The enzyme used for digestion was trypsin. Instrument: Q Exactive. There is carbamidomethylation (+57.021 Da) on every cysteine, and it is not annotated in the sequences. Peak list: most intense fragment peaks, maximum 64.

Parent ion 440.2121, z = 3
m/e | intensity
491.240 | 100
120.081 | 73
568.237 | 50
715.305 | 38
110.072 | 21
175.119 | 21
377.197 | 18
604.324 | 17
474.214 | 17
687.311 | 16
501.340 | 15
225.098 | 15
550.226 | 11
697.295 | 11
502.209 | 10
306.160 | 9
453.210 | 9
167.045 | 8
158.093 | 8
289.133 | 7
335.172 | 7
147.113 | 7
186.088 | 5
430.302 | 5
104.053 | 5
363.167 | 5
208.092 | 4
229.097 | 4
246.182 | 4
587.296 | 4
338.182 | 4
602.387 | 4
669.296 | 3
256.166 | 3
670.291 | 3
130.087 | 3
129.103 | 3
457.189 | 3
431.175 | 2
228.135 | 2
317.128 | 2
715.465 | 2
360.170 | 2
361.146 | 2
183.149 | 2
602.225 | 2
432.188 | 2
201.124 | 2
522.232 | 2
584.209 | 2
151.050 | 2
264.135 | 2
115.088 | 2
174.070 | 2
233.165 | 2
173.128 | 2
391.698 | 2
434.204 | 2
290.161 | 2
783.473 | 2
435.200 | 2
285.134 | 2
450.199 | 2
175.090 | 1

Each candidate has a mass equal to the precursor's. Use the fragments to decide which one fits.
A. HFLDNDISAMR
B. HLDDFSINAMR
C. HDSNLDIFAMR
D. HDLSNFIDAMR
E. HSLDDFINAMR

E fits best.

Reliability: secure
Fragment matches: 491.240 y4, 120.081 Imm-F, 568.237 b5, 715.305 b6, 110.072 Imm-H, 175.119 y1, 377.197 y3, 604.324 y5, 474.214 y4-NH3, 687.311 a6, 225.098 b2, 550.226 b5-H2O, 697.295 b6-H2O, 306.160 y2, 453.210 b4, 158.093 y1-NH3, 289.133 y2-NH3, 186.088 int(NA), 104.053 Imm-M, 587.296 y5-NH3, 338.182 b3, 431.175 int(SLDD), 228.135 int(IN), 317.128 int(NAM), 360.170 y3-NH3, 201.124 int(SL), 173.128 int(SL-CO), 434.204 precursor-H2O+++, 435.200 b4-H2O